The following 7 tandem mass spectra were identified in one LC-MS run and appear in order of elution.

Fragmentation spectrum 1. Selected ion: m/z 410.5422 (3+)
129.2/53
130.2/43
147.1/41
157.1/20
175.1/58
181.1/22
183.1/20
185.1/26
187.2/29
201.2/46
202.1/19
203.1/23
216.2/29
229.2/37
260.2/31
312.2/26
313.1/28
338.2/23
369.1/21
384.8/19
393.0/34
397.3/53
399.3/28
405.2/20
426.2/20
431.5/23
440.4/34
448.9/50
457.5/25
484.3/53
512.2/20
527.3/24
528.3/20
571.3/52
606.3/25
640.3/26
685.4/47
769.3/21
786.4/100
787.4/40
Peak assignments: y1 +K 147.1 | y2 +L 260.2 | y3 +H 397.3 | y4 +S 484.3 | y5 +S 571.3 | y6 +N 685.4 | y7 +T 786.4 | y1-H2O 129.2 | y7-NH3 769.3 | y7-H2O(2+) 384.8 | b4-H2O 426.2 | b5-H2O 527.3 | a2 201.2 | b2 or y6(3+) 229.2 | y7 13C 787.4
Assignment: IDSQTNSSHLK (prob. 99%)
Precursor error: -0.0 ppm
Explained intensity: 48%
Taxon: Mus musculus

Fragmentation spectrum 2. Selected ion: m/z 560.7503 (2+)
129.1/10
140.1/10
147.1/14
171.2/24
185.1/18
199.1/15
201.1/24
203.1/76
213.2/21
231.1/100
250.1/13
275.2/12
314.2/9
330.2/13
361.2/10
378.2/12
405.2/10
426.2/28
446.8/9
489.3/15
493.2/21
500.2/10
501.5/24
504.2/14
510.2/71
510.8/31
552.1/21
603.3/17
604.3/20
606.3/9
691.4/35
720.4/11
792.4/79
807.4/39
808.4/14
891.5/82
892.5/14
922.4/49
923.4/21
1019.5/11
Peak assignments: y1 +K 147.1 | y2 +C 250.1 | y3 +Q 378.2 | y4 +D 493.2 | y5 +L 606.3 | y6 +N 720.4 | y7 +S 807.4 | y8 +D 922.4 | y9 +P 1019.5 | y9(2+) 510.2 | b2 +TP 199.1 | b3 +D 314.2 | y1-H2O 129.1 | a2 171.2 | precursor-H2O(2+) 552.1 | y7 13C 808.4 | y8 13C 923.4
Assignment: TPDSNLDQCK (prob. 99%)
Precursor error: -0.5 ppm
Explained intensity: 35%
Taxon: Mus musculus

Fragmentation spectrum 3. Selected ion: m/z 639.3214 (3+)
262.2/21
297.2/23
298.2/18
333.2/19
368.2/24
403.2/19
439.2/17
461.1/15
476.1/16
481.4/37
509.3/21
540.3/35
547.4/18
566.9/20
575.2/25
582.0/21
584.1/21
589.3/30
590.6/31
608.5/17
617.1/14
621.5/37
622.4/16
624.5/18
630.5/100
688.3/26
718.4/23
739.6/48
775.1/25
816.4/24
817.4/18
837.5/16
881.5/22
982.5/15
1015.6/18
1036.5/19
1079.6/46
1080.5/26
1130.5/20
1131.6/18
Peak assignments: y5 589.3 | y6 +E 718.4 | y7 +Y 881.5 | y8 +T 982.5 | y9 +P 1079.6 | y9(2+) 540.3 | y12(3+) +EAT 461.1 | y13(2+) +P 739.6 | y14(2+) +A 775.1 | b4 368.2 | b5 +A 439.2 | b7(2+) +PE 333.2 | b9 +AT 837.5 | b11-H2O(2+) 509.3 | y9 13C 1080.5
Assignment: APAQAPEATPTYETGQRK (prob. 90%)
Precursor error: -0.6 ppm
Explained intensity: 38%

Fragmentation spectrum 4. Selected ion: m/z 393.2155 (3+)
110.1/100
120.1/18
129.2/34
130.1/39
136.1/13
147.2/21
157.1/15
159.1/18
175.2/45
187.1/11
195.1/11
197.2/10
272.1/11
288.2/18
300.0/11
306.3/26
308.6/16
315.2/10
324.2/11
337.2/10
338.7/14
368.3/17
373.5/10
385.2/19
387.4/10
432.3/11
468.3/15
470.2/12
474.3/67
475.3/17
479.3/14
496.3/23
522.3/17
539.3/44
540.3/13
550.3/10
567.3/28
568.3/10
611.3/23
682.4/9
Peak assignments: y1 +R 175.2 | y2 +L 288.2 | y3 +W 474.3 | y4 +H 611.3 | y4(2+) 306.3 | y5 +A 682.4 | b4 368.3 | b5 +Q 496.3 | b6 +A 567.3 | y1-H2O 157.1 | a1 129.2 | precursor-H2O(3+) 387.4 | imm. H 110.1 | imm. W 159.1 | y3 13C 475.3 | b6 13C 568.3
Assignment: RPGGQAHWLR (prob. 99%)
Precursor error: -1.5 ppm
Explained intensity: 56%
Taxon: Mus musculus

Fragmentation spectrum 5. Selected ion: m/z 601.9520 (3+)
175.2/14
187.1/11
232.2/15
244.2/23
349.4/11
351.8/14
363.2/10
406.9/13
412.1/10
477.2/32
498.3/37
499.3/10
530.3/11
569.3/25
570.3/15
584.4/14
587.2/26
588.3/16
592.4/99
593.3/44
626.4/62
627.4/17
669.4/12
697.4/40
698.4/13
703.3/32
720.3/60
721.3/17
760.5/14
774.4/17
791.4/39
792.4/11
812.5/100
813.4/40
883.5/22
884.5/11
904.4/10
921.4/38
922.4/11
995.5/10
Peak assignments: y1 +R 175.2 | y2 +G 232.2 | y8 921.4 | b4 498.3 | b5 +A 569.3 | b6 +G 626.4 | b7 +A 697.4 | b7(2+) 349.4 | b8 +D 812.5 | b8(2+) 406.9 | b9 +A 883.5 | y8-NH3 904.4 | a7 669.4 | b6 13C 627.4 | b7 13C 698.4 | b8 13C 813.4 | b9 13C 884.5 | y8 13C 922.4
Assignment: RLLDAGADANAQDNM(+15.99)GR (prob. 99%)
Precursor error: +0.7 ppm
Explained intensity: 48%
Taxon: Mus musculus

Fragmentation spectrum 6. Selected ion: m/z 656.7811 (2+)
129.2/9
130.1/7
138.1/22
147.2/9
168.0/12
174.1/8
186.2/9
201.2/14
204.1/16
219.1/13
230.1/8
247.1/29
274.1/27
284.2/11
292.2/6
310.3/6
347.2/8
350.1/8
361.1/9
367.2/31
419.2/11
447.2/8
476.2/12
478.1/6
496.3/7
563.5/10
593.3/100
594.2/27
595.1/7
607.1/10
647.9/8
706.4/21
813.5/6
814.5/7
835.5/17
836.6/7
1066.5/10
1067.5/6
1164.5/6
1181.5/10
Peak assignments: y1 +K 147.2 | y2 +Y 310.3 | y3 +G 367.2 | y4 +E 496.3 | y5 +P 593.3 | y6 +I 706.4 | y7 +E 835.5 | y9 +CQ 1066.5 | y10 +D 1181.5 | b2 +MD 247.1 | b3 +C 350.1 | b4 +Q 478.1 | b5 +E 607.1 | y1-H2O 129.2 | y2-H2O 292.2 | y10-NH3 1164.5 | b2-NH3 230.1 | a2 219.1 | precursor-H2O(2+) 647.9 | y5 13C 594.2 | y7 13C 836.6 | y9 13C 1067.5
Assignment: MDCQEIPEGYK (prob. 99%)
Precursor error: +0.1 ppm
Explained intensity: 63%
Taxon: Mus musculus

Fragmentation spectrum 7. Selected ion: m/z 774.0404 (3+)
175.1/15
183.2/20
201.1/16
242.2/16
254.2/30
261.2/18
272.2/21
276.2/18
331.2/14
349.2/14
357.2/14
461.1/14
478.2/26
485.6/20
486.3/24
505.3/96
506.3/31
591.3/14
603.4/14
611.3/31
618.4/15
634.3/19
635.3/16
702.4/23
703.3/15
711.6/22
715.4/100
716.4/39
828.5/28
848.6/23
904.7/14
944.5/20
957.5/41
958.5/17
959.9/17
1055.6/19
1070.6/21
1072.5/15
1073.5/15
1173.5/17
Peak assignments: y1 +R 175.1 | y5 611.3 | y8 +CMV 944.5 | y9 +Q 1072.5 | y10(2+) +Y 618.4 | y12(2+) +GE 711.6 | y16(2+) 904.7 | y16(3+) 603.4 | b2 +IS 201.1 | b3 +A 272.2 | b8 828.5 | y12-H2O(2+) 702.4 | b2-H2O 183.2 | b3-H2O 254.2 | a4 or b7(2+) 357.2
Assignment: ISALQLSDAGEYQCMVHLEGR (prob. 99%)
Precursor error: +0.3 ppm
Explained intensity: 31%
Taxon: Mus musculus

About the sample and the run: Organism(s): Mus musculus. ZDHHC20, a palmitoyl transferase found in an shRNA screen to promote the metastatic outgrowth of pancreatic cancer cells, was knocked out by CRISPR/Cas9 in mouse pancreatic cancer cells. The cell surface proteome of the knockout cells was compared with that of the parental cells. Cell surface proteins biotinylated with Sulfo-NHS-SS-biotin and enriched, then digested; about 1 µg loaded on Evotips and separated on an Evosep One (15 cm column, 44 min) coupled to an Orbitrap Fusion Lumos, positive mode, with ion trap CID MS2. The sample: material: pancreatic cancer cells; genotype: wild type (parental); extract: cell surface biotinylation enrichment. Protease for the digest: trypsin. For these measurements the instrument was Orbitrap Fusion Lumos and fragmentation was done by HCD. The fragment scans are low resolution (about ±0.5 m/z).